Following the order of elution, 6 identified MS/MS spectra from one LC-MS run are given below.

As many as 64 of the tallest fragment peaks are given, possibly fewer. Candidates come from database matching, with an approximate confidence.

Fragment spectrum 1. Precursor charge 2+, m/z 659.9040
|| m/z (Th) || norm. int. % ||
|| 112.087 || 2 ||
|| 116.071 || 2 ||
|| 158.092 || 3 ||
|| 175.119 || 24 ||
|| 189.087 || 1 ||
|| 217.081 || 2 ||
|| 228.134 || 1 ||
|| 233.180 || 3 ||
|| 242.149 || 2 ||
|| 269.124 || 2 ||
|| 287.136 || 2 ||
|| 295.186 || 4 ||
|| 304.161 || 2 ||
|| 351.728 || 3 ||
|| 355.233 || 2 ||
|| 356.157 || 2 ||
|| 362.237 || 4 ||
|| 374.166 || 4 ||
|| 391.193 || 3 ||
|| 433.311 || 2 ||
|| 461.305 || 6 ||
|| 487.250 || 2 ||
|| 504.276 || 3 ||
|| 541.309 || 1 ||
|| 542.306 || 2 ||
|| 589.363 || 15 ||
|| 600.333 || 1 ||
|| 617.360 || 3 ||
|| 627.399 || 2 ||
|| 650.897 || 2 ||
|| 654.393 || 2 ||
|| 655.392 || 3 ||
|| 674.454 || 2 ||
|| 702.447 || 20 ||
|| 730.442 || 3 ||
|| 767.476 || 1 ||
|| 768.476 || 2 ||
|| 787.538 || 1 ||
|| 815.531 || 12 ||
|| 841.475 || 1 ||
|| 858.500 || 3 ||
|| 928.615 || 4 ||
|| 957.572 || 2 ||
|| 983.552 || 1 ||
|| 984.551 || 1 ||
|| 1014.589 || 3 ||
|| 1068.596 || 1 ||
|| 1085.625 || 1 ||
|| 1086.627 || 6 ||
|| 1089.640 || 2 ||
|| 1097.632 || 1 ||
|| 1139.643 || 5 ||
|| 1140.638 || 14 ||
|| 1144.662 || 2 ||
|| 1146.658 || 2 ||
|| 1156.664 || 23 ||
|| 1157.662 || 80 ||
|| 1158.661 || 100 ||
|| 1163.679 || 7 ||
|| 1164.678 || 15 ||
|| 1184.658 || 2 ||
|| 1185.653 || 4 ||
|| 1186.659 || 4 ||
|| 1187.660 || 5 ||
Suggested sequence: (tmtpro)-GVQLLLSER
Confidence in the match: 99%
Other possibilities: nothing close
Molecular formula: C52[13C]7H104N14[15N]2O17
Monoisotopic mass: 1317.7941 Da
Precursor error: -0.5 ppm
Share of listed intensity explained: 29%
Protein match: Ferroptosis suppressor protein 1 (AIFM2, Q9BRQ8)
Protein positions: 200-208
What each peak is: immonium R-NH3 (112.087) | y(1)-NH3+ (158.092) | y(1)+ (175.119) | y(2)-NH3+ (287.136) | y(2)+ (304.161) | QLL internal (355.233) | b(1)+ (362.237) | y(3)-NH3+ (374.166) | y(3)+ (391.193) | a(2)+ (433.311) | b(2)+ (461.305) | y(4)-NH3+ (487.250) | y(4)+ (504.276) | b(3)+ (589.363) | y(5)-NH3+ (600.333) | y(5)+ (617.360) | p-H2O++ (650.897) | a(4)+ (674.454) | b(4)+ (702.447) | y(6)+ (730.442) | a(5)+ (787.538) | b(5)+ (815.531) | y(7)-NH3+ (841.475) | y(7)+ (858.500) | b(6)+ (928.615) | y(8)+ (957.572)

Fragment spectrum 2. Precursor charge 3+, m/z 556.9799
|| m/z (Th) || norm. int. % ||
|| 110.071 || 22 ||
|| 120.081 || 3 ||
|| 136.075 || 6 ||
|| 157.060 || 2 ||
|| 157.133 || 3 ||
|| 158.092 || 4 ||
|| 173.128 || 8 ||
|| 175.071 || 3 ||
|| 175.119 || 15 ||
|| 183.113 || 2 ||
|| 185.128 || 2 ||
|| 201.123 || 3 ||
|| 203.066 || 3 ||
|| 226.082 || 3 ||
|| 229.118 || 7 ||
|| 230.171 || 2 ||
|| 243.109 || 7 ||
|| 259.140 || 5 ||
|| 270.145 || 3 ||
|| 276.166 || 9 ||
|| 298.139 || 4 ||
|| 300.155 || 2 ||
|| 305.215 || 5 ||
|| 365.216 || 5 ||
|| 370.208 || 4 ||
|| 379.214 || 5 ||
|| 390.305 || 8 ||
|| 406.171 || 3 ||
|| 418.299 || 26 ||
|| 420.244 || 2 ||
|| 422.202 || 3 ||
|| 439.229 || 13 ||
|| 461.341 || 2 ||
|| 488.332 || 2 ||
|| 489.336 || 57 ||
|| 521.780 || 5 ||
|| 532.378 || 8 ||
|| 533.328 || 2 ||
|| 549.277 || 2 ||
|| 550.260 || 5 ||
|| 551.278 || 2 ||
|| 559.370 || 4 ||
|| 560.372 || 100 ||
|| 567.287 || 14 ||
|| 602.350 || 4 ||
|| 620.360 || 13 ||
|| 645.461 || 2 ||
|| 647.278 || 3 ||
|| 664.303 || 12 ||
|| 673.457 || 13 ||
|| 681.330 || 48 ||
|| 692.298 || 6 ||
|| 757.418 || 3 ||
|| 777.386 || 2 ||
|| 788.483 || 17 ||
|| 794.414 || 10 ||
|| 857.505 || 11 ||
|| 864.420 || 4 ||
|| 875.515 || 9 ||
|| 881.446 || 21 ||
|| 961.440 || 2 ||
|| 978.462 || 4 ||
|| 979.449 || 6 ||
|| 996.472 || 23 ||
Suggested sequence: (tmtpro)-IAAIDSLNQYTR
Confidence in the match: 99%
Other possibilities: nothing close
Molecular formula: C67[13C]7H122N18[15N]2O23
Monoisotopic mass: 1667.9167 Da
Precursor error: +0.7 ppm
Share of listed intensity explained: 84%
Protein match: Kynurenine--oxoglutarate transaminase 3 (KYAT3, Q6YP21)
Protein positions: 88-99
What each peak is: immonium Y (136.075) | AI-CO internal (157.133) | y(1)-NH3+ (158.092) | SL-CO internal (173.128) | DS-CO internal (175.071) | y(1)+ (175.119) | SL-H2O internal (183.113) | AI internal (185.128) | SL internal (201.123) | DS internal (203.066) | ID internal (229.118) | NQ internal (243.109) | y(2)-NH3+ (259.140) | y(2)+ (276.166) | AID internal (300.155) | tag ion (305.215) | a(1)+ (390.305) | NQY internal (406.171) | b(1)+ (418.299) | y(3)-NH3+ (422.202) | y(3)+ (439.229) | a(2)+ (461.341) | b(2)+ (489.336) | a(3)+ (532.378) | y(4)-H2O+ (549.277) | y(4)-NH3+ (550.260) | b(3)+ (560.372) | y(4)+ (567.287) | a(4)+ (645.461) | y(5)-NH3+ (664.303) | b(4)+ (673.457) | y(5)+ (681.330) | y(6)-NH3+ (777.386) | b(5)+ (788.483) | y(6)+ (794.414) | b(6)-H2O+ (857.505) | y(7)-NH3+ (864.420) | b(6)+ (875.515) | y(7)+ (881.446) | y(8)-H2O+ (978.462) | y(8)-NH3+ (979.449) | y(8)+ (996.472)

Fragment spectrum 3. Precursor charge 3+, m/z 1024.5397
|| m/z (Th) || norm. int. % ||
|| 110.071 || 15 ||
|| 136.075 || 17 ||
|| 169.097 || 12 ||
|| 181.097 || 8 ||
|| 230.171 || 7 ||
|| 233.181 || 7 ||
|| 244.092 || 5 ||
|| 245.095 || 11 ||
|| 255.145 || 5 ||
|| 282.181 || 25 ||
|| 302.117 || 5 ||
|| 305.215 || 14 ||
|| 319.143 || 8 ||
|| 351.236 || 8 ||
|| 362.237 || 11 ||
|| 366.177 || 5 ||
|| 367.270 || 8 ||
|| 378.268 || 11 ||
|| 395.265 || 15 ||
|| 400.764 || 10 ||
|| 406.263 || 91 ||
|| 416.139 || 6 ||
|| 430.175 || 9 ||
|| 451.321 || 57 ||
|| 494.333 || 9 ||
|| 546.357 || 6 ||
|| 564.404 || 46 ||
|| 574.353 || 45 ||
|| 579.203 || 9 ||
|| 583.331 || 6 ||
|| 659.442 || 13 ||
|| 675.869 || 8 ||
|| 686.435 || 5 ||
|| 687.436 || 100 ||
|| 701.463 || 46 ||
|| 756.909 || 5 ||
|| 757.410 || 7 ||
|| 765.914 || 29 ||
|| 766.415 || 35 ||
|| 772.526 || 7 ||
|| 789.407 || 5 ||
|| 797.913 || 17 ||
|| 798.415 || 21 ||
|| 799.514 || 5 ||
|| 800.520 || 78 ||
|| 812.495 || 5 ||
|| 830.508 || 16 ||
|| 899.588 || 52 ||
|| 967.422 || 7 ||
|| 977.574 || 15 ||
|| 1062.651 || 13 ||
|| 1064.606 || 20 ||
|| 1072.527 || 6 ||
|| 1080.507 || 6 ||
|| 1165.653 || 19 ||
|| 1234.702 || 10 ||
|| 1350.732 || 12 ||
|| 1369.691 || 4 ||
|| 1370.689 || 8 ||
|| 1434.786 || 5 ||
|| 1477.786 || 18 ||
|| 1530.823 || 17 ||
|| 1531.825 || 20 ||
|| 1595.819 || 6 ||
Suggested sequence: (tmtpro)-TPALIVYGDQDPM(ox)GQTSFEHLK(tmtpro)
Confidence in the match: 99%
Other possibilities: nothing close
Molecular formula: C125[13C]14H217N29[15N]4O42S
Monoisotopic mass: 3070.5931 Da
Precursor error: +1.4 ppm
Share of listed intensity explained: 88%
Protein match: Putative protein-lysine deacylase ABHD14B (ABHD14B, Q96IU4)
Protein positions: 152-173
What each peak is: immonium H (110.071) | immonium Y (136.075) | PA internal (169.097) | DQ internal (244.092) | PM(ox) internal (245.095) | PAL internal (282.181) | PM(ox)G internal (302.117) | tag ion (305.215) | y(3)++ (351.236) | a(1)+ (378.268) | PALI internal (395.265) | b(1)+ (406.263) | GDQD internal (416.139) | PM(ox)GQ internal (430.175) | y(1)+ (451.321) | PALIV internal (494.333) | a(3)+ (546.357) | y(2)+ (564.404) | b(3)+ (574.353) | y(7)++ (583.331) | a(4)+ (659.442) | y(9)++ (675.869) | b(4)+ (687.436) | y(3)+ (701.463) | y(11)-CH4SO++ (765.914) | y(11)-CH4SO++ isotope (766.415) | a(5)+ (772.526) | y(11)-NH3++ (789.407) | y(11)++ (797.913) | y(11)++ isotope (798.415) | b(5)+ (800.520) | y(4)-H2O+ (812.495) | y(4)+ (830.508) | b(6)+ (899.588) | y(5)+ (977.574) | b(7)+ (1062.651) | y(6)+ (1064.606) | y(7)+ (1165.653) | b(9)+ (1234.702) | y(9)+ (1350.732) | b(11)+ (1477.786) | y(11)-CH4SO+ (1530.823) | y(11)-CH4SO+ isotope (1531.825)

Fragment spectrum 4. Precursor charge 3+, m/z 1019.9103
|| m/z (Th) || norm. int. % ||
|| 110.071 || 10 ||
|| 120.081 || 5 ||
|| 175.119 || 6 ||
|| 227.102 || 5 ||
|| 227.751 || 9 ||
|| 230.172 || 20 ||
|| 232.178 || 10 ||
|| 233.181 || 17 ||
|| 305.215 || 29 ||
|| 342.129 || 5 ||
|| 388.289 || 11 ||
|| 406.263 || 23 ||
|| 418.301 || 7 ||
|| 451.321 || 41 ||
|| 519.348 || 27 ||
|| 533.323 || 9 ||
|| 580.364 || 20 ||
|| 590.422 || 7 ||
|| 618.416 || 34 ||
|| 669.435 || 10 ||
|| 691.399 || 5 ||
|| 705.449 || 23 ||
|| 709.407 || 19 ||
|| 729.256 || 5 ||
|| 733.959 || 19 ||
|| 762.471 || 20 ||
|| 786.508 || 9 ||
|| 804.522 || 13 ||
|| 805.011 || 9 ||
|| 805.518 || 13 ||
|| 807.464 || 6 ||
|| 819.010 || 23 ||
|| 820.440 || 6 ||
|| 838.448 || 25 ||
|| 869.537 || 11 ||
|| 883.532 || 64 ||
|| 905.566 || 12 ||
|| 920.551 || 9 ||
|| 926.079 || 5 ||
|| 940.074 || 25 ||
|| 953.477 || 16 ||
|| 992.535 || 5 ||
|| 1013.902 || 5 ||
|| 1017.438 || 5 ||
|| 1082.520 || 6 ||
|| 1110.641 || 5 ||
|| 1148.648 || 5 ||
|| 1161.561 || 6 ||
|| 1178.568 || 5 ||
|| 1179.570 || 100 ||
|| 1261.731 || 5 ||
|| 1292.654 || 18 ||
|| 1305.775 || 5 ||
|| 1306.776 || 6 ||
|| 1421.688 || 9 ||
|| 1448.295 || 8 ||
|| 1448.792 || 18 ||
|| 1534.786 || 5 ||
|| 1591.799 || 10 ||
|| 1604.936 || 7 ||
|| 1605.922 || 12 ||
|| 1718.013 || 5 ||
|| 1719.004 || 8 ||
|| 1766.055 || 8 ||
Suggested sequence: (tmtpro)-TLVSVTK(tmtpro)EGLELPEDEEEK(tmtpro)
Confidence in the match: 99%
Other possibilities: nothing close
Molecular formula: C116[13C]21H228N24[15N]6O46
Monoisotopic mass: 3056.6951 Da
Precursor error: +4.6 ppm
Share of listed intensity explained: 73%
Protein match: Heat shock protein HSP 90-alpha (HSP90AA1, P07900)
Protein positions: 540-558
What each peak is: PE internal (227.102) | tag ion (305.215) | PED internal (342.129) | b(1)+ (406.263) | y(1)+ (451.321) | b(2)+ (519.348) | y(2)+ (580.364) | a(3)+ (590.422) | b(3)+ (618.416) | b(7)++ (669.435) | y(3)-H2O+ (691.399) | b(4)+ (705.449) | y(3)+ (709.407) | PEDEEE internal (729.256) | b(8)++ (733.959) | b(9)++ (762.471) | b(5)-H2O+ (786.508) | b(5)+ (804.522) | b(10)++ (819.010) | y(4)-H2O+ (820.440) | y(4)+ (838.448) | b(11)++ (883.532) | b(6)+ (905.566) | b(12)++ (940.074) | y(5)+ (953.477) | p-H2O+++ (1013.902) | y(6)+ (1082.520) | b(15)++ (1110.641) | y(7)-H2O+ (1161.561) | y(7)+ (1179.570) | y(8)+ (1292.654) | y(9)+ (1421.688) | y(10)+ (1534.786) | y(11)+ (1591.799) | b(11)+ (1766.055)

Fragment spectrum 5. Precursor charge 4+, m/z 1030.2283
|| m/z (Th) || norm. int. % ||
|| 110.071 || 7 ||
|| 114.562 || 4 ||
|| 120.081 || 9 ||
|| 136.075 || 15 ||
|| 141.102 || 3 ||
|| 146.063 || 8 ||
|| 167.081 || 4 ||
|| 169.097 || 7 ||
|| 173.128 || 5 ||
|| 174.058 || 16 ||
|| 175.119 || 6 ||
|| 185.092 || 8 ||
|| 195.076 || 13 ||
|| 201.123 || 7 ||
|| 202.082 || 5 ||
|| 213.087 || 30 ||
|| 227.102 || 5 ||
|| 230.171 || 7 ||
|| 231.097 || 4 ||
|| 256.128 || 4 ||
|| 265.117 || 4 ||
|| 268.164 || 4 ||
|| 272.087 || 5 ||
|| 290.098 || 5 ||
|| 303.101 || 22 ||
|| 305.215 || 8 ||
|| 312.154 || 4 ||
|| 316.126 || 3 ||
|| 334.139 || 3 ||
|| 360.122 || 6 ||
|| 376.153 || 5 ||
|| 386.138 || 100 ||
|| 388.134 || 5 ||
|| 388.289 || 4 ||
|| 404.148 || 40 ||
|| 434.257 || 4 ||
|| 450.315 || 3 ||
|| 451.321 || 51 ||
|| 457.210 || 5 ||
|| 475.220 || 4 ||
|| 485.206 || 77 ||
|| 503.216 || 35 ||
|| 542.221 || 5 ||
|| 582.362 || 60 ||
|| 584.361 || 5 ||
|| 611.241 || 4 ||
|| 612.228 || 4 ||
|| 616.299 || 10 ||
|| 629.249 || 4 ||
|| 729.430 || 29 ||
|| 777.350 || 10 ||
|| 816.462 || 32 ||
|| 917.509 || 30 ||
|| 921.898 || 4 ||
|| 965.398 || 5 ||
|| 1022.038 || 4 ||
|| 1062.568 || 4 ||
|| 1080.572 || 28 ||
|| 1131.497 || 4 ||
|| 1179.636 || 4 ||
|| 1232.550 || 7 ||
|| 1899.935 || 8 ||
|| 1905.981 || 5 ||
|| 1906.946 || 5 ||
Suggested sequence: (ac)-METVISSDSSPAVENEHPQETPESNNSVYTSFMK(tmtpro)
Confidence in the match: 90%
Other possibilities: nothing close
Molecular formula: C168[13C]7H270N42[15N]2O66S2
Monoisotopic mass: 4116.8741 Da
Precursor error: +2.4 ppm
Share of listed intensity explained: 84%
Protein match: 5'-AMP-activated protein kinase subunit gamma-1 (PRKAG1, P54619)
Protein positions: 1-34
What each peak is: immonium H (110.071) | immonium F (120.081) | immonium Y (136.075) | PA-CO internal (141.102) | a(1)+ (146.063) | SP-H2O internal (167.081) | PA internal (169.097) | TV-CO internal (173.128) | b(1)+ (174.058) | SP internal (185.092) | TV internal (201.123) | SN internal (202.082) | ET-H2O internal (213.087) | PE internal (227.102) | ET internal (231.097) | SPA internal (256.128) | YT internal (265.117) | PAV internal (268.164) | SSD-H2O internal (272.087) | SSD internal (290.098) | b(2)+ (303.101) | tag ion (305.215) | SNN internal (316.126) | a(3)+ (376.153) | b(3)-H2O+ (386.138) | b(3)+ (404.148) | y(1)+ (451.321) | a(4)+ (475.220) | b(4)-H2O+ (485.206) | b(4)+ (503.216) | PESNN internal (542.221) | y(2)+ (582.362) | b(5)+ (616.299) | PESNNS internal (629.249) | y(3)+ (729.430) | y(4)+ (816.462) | y(5)+ (917.509) | y(6)-H2O+ (1062.568) | y(6)+ (1080.572) | y(7)+ (1179.636)

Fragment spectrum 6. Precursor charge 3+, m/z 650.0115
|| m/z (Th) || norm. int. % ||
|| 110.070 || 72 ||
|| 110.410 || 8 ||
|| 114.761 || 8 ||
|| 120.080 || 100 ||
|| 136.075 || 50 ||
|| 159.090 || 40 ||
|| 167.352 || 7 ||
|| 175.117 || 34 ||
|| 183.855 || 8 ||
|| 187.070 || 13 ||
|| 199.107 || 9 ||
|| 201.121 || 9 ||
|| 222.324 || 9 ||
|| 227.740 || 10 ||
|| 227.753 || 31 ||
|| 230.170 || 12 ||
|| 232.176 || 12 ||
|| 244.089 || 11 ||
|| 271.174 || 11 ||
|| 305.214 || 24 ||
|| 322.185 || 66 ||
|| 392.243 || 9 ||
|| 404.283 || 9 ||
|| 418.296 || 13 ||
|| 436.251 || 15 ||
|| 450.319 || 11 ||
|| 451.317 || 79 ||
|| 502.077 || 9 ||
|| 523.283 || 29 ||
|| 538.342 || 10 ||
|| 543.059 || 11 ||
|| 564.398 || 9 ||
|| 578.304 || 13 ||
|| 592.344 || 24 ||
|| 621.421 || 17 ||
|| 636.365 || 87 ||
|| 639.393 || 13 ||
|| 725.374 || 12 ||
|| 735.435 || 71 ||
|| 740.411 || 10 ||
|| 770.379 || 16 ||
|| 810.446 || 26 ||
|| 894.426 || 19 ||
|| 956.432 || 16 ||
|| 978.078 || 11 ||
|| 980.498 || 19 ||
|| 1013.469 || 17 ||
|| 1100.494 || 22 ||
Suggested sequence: (tmtpro)-SMLVISGGEGYIDFR
Confidence in the match: 99%
Other possibilities: nothing close
Molecular formula: C81[13C]7H139N19[15N]2O26S
Monoisotopic mass: 1947.0096 Da
Precursor error: +1.6 ppm
Share of listed intensity explained: 50%
Protein match: C-Jun-amino-terminal kinase-interacting protein 4 (SPAG9, O60271)
Protein positions: 1268-1282
What each peak is: immonium F (120.080) | immonium Y (136.075) | y(1)+ (175.117) | GE internal (187.070) | IS internal (201.121) | GGE internal (244.089) | tag ion (305.214) | y(2)+ (322.185) | b(1)+ (392.243) | b(2)+ (523.283) | b(3)+ (636.365) | b(4)+ (735.435) | y(6)+ (770.379) | y(8)+ (956.432) | y(9)+ (1013.469) | y(10)+ (1100.494)

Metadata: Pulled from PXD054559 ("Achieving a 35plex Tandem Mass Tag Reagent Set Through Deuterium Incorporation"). Organism(s): Homo sapiens. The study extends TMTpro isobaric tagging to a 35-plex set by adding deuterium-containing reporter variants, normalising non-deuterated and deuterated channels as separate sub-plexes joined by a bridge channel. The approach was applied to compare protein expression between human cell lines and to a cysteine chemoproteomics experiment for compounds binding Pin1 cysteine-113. Sample details: material: cells. Digested with trypsin. Fragment ions were generated by HCD.